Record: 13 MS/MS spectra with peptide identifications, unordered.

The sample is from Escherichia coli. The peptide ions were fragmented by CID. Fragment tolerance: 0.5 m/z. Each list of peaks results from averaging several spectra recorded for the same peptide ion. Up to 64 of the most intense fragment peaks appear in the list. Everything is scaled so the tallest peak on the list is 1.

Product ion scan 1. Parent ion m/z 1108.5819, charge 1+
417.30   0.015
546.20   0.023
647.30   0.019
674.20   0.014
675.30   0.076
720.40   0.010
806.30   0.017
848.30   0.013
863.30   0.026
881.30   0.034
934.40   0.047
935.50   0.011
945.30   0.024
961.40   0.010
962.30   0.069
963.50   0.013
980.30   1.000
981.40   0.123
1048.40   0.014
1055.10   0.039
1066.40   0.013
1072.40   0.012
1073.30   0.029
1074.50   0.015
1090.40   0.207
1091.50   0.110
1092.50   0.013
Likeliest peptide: FLREEMGVK (almost certain, 99%)
Labelled peaks: b5+ (675.30); b7+ (863.30); a8+ (934.40); parent-H2O+ (1090.40)

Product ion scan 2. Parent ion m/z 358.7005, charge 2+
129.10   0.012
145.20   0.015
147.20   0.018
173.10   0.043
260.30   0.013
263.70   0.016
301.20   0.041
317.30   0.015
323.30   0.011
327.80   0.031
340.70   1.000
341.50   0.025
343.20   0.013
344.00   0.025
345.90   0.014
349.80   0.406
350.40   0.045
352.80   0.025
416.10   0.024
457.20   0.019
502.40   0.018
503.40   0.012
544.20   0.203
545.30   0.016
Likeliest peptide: ATSGVPGK (almost certain, 99%)
Labelled peaks: b2+ (173.10); y3+ (301.20); parent-H2O++ (349.80); b5+ (416.10); y6+ (544.20); y6+ isotope (545.30)

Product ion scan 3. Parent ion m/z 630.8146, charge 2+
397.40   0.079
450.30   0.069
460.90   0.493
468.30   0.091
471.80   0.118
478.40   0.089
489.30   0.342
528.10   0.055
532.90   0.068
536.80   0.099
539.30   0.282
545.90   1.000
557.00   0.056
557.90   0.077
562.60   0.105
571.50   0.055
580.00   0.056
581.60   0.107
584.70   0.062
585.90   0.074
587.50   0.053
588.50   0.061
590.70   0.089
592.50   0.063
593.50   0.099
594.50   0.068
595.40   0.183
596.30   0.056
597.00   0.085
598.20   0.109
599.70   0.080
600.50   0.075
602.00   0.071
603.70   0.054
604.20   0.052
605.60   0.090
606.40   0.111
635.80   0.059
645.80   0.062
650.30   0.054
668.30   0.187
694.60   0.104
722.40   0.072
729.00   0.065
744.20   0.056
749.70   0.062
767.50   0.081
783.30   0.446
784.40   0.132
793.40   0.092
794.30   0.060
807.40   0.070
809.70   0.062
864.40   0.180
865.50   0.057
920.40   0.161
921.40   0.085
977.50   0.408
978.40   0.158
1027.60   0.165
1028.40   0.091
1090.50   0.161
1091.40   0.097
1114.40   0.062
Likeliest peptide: AVLGHDEAAYSK (almost certain, 99%)
Labelled peaks: y8++ (460.90); y4+ (468.30); b5+ (478.40); y9++ (489.30); y5+ (539.30); y10++ (545.90); y11++ (595.40); y6-H2O+ (650.30); y6+ (668.30); b7+ (722.40); y7+ (783.30); y7+ isotope (784.40); b8+ (793.40); b8+ isotope (794.30); b9+ (864.40); b9+ isotope (865.50); y8+ (920.40); y8+ isotope (921.40); y9+ (977.50); y9+ isotope (978.40); b10+ (1027.60); b10+ isotope (1028.40); y10+ (1090.50); y10+ isotope (1091.40); b11+ (1114.40)

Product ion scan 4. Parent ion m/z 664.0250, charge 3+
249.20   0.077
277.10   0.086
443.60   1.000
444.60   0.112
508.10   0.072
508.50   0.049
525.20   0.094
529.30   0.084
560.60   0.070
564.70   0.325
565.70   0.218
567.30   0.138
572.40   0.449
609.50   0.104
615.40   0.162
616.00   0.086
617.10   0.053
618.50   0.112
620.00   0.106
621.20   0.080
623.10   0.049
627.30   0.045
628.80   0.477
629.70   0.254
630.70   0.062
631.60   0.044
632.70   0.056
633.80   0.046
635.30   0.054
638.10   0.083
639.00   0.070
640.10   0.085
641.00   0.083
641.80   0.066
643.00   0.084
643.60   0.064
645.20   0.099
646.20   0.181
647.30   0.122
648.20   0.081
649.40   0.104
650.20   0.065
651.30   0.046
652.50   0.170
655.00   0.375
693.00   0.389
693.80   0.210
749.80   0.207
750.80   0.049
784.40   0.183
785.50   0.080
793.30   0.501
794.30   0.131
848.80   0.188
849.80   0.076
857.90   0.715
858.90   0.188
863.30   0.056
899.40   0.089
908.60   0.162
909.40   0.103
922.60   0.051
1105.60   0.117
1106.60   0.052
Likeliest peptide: FEESLKEIETRPGSIVR (almost certain, 99%)
Labelled peaks: a2+ (249.20); b2+ (277.10); y8++ (443.60); y9++ (508.10); y10++ (564.70); y15+++ (572.40); y16+++ (615.40); y11-H2O++ (620.00); y11++ (628.80); y12++ (693.00); y13++ or b13-H2O++ (749.80); y7+ (784.40); y7+ isotope (785.50); y14++ (793.30); y15++ (857.90); b7+ (863.30); b16++ (908.60); b9+ (1105.60); b9+ isotope (1106.60)

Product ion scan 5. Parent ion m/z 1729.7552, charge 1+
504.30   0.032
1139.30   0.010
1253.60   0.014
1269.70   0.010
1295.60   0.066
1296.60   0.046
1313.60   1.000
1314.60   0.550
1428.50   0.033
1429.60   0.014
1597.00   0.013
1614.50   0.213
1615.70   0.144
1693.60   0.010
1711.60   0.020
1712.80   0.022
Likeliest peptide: DGEDPGYTLYDLSER (highly likely, 90%)
Labelled peaks: y4+ (504.30); y11-H2O+ (1295.60); y11-H2O+ isotope (1296.60); y11+ (1313.60); y11+ isotope (1314.60); y12+ (1428.50); y12+ isotope (1429.60); y14+ (1614.50); y14+ isotope (1615.70)

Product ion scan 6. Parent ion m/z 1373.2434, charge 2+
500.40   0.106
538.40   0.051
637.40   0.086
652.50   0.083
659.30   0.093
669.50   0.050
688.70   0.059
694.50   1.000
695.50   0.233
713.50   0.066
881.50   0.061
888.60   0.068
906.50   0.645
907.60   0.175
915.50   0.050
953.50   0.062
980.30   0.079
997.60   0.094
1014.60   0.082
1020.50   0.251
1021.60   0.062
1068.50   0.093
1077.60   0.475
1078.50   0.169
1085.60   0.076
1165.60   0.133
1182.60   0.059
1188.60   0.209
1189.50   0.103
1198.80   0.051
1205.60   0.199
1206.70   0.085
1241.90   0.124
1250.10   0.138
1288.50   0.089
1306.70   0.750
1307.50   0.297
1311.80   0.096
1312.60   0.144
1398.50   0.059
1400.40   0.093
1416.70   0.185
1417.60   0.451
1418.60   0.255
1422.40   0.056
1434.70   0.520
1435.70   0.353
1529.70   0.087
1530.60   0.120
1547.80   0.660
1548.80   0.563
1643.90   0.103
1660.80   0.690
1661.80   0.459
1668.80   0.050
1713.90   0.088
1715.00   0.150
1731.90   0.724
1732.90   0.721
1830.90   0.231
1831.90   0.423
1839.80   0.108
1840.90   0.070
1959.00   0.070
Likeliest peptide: FVGINQAGQVALLQTQGNPDGHVILR (almost certain, 99%)
Labelled peaks: y4+ (500.40); y5+ (637.40); b6+ (659.30); y6+ (694.50); y6+ isotope (695.50); b7-NH3+ (713.50); y8-H2O+ (888.60); y8+ (906.50); y8+ isotope (907.60); b9+ (915.50); y18++ (980.30); b10-NH3+ (997.60); b10+ (1014.60); y9+ (1020.50); y9+ isotope (1021.60); b11-NH3+ (1068.50); y10+ (1077.60); y10+ isotope (1078.50); b11+ (1085.60); y22++ (1165.60); y11-NH3+ (1188.60); y11-NH3+ isotope (1189.50); b12+ (1198.80); y11+ (1205.60); y11+ isotope (1206.70); y24++ (1250.10); y12+ (1306.70); y12+ isotope (1307.50); b13+ (1311.80); y13-H2O+ (1416.70); y13+ (1434.70); y13+ isotope (1435.70); y14-H2O+ (1529.70); y14+ (1547.80); y14+ isotope (1548.80); y15-NH3+ (1643.90); y15+ (1660.80); y15+ isotope (1661.80); b16+ (1668.80); y16-H2O+ (1713.90); y16+ (1731.90); y16+ isotope (1732.90); y17+ (1830.90); b18+ (1839.80); b18+ isotope (1840.90); y18+ (1959.00)

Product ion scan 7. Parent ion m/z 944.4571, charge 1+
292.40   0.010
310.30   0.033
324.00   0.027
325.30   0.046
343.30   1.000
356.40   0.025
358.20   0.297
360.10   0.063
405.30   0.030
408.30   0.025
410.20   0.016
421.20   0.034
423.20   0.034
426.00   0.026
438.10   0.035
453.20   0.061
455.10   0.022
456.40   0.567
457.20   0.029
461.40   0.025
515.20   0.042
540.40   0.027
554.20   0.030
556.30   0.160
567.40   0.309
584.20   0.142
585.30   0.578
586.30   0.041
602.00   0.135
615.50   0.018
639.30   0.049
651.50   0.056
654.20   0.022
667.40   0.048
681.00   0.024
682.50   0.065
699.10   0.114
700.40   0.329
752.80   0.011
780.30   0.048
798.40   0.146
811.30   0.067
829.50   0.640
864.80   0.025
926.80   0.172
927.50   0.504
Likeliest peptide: DEDELPVK (almost certain, 99%)
Labelled peaks: y3+ (343.30); y4+ (456.40); y4+ isotope (457.20); y5-H2O+ (567.40); b5-H2O+ (584.20); y5+ (585.30); y5+ isotope (586.30); b5+ (602.00); b6+ (699.10); y6+ (700.40); b7+ (798.40); y7+ (829.50); parent-NH3+ (927.50)

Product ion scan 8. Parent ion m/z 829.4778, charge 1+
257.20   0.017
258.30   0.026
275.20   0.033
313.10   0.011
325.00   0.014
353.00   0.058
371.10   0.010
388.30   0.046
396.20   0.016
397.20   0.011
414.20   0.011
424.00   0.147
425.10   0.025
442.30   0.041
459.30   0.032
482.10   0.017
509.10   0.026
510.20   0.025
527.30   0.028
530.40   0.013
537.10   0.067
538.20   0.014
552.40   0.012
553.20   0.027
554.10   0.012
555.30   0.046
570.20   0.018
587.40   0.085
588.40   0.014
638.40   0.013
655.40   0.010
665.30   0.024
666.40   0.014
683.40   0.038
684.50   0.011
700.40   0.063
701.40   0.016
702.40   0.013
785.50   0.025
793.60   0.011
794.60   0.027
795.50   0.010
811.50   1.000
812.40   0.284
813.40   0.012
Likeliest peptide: EIGAAIQK (almost certain, 99%)
Labelled peaks: y4+ (459.30); y6+ (587.40); y6+ isotope (588.40); parent-H2O+ (811.50)

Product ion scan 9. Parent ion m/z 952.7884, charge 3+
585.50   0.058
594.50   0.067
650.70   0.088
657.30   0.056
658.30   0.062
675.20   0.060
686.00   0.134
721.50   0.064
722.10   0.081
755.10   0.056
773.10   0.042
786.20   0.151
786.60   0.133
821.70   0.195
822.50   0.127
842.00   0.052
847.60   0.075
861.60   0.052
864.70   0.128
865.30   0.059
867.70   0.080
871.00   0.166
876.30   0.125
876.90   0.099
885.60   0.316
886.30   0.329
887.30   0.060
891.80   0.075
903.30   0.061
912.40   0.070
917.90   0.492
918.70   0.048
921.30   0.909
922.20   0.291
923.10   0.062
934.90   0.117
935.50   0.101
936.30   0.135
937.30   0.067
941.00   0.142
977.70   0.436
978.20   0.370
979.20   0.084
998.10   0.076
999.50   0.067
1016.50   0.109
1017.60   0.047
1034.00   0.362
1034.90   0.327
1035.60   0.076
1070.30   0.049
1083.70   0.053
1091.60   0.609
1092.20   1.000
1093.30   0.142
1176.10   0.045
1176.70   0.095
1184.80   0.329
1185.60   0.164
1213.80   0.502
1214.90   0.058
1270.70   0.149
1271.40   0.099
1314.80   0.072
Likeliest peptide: DDSNGWDLLAQAEAALNNRDQELAAR (almost certain, 99%)
Labelled peaks: b6-H2O+ (657.30); b6-NH3+ (658.30); b6+ (675.20); y12++ (686.00); y13++ (721.50); y14++ (786.20); y15++ (821.70); y24+++ or y16-H2O++ (876.30); y16++ (885.60); b8-NH3+ (886.30); b8-NH3+ isotope (887.30); b8+ (903.30); y17++ (921.30); b18-H2O++ (941.00); y18++ (977.70); b9-NH3+ (999.50); b9+ (1016.50); b9+ isotope (1017.60); y19++ (1034.00); y20++ (1091.60); y21++ (1184.80)

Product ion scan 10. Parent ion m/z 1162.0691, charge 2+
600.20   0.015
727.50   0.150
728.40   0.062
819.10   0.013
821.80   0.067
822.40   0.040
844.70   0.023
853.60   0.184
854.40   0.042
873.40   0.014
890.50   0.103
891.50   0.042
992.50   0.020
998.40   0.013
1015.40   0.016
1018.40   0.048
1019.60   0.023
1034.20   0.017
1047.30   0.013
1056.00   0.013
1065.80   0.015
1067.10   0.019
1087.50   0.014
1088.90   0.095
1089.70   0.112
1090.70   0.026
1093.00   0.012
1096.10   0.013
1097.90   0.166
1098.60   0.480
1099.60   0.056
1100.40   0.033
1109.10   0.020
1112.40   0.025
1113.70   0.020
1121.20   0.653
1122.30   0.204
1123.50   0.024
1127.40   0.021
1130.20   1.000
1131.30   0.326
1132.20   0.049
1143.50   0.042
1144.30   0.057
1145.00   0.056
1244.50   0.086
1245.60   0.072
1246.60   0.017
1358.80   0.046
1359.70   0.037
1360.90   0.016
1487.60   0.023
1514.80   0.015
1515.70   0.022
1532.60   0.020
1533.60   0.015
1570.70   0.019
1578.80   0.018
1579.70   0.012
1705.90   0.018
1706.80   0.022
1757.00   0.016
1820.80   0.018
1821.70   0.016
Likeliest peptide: EM(ox)LLDAM(ox)ENPEKYPQLTIR (almost certain, 99%)
Labelled peaks: y6+ (727.50); y6+ isotope (728.40); y14++ (853.60); y7+ (890.50); y7+ isotope (891.50); y18-H2O++ or y18-NH3++ (1088.90); y18++ (1097.90); y10+ (1244.50); y10+ isotope (1245.60); y11+ (1358.80); y11+ isotope (1359.70); y12+ (1487.60)

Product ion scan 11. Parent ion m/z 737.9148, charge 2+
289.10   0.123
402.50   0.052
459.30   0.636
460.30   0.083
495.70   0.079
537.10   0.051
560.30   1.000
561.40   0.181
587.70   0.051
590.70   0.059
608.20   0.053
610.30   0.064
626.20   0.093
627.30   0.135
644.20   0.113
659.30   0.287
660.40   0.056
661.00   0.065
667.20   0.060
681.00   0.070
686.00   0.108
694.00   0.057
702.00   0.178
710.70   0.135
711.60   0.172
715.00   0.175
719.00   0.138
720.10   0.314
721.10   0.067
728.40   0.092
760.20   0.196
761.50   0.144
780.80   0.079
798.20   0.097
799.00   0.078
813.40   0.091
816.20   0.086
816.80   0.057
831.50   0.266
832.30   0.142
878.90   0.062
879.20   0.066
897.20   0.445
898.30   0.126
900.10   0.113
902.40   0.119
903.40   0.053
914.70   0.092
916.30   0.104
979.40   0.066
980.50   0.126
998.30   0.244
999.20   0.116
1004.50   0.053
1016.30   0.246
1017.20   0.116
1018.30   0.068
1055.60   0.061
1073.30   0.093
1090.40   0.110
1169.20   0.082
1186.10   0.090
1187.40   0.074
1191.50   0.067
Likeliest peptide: ALVTSTAATVTGINR (almost certain, 99%)
Labelled peaks: y2+ (289.10); y4+ (459.30); y4+ isotope (460.30); y5+ (560.30); y5+ isotope (561.40); b7-H2O+ (626.20); b7+ (644.20); y6+ (659.30); y6+ isotope (660.40); y7+ (760.20); y8-H2O+ (813.40); b9+ (816.20); y8+ (831.50); y9+ (902.40); y9+ isotope (903.40); b11+ (1016.30); b11+ isotope (1017.20); b12-H2O+ (1055.60); y11+ (1090.40); y12+ (1191.50)

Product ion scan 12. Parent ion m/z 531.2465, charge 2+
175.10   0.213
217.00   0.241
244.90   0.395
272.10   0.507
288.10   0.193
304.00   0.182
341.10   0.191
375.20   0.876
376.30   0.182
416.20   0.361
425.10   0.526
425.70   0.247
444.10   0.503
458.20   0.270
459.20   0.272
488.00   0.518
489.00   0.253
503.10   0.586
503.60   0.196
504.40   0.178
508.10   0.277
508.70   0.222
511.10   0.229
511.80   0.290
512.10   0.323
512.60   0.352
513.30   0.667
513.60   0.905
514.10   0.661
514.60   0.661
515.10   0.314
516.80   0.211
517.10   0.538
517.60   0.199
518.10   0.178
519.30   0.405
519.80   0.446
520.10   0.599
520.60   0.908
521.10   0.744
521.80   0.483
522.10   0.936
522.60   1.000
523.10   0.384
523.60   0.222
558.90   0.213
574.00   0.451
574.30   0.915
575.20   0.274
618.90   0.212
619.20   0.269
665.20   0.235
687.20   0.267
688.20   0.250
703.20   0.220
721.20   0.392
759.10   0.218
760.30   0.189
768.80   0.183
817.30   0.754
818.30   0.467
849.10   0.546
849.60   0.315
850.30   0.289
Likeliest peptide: DENEAQSLR (almost certain, 99%)
Labelled peaks: y1+ (175.10); a2+ (217.00); b2+ (244.90); y2+ (288.10); b3-H2O+ (341.10); y3+ (375.20); y3+ isotope (376.30); b4+ (488.00); y4+ (503.10); parent-H2O++ (522.10); b5+ (558.90); y5+ (574.30); y5+ isotope (575.20); b6+ (687.20); y6+ (703.20); y7+ (817.30); y7+ isotope (818.30)

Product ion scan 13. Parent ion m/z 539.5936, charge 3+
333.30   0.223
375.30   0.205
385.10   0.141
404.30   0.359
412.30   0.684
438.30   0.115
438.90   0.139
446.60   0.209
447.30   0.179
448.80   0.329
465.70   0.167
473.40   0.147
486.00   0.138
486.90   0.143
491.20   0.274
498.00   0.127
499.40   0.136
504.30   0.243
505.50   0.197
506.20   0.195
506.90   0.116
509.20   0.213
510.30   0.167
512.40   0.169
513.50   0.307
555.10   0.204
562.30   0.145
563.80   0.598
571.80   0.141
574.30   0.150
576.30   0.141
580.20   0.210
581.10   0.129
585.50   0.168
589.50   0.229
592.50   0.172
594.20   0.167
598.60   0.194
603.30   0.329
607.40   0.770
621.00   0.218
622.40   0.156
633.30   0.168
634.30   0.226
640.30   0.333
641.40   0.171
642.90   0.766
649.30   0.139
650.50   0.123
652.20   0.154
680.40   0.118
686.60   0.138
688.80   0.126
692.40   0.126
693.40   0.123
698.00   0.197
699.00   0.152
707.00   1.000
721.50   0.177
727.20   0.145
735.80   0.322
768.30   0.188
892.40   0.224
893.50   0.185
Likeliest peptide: GFQASTEQQNNPPAK (almost certain, 99%)
Labelled peaks: b3+ (333.30); b4+ (404.30); y4+ (412.30); y8++ (448.80); b5+ (491.20); y9++ (513.50); y10++ (563.80); b6-H2O+ (574.30); b11++ (603.30); y11++ (607.40); y6+ (640.30); y6+ isotope (641.40); y12++ (642.90); y13++ (707.00); b7+ (721.50); b14++ (735.80); y7+ (768.30)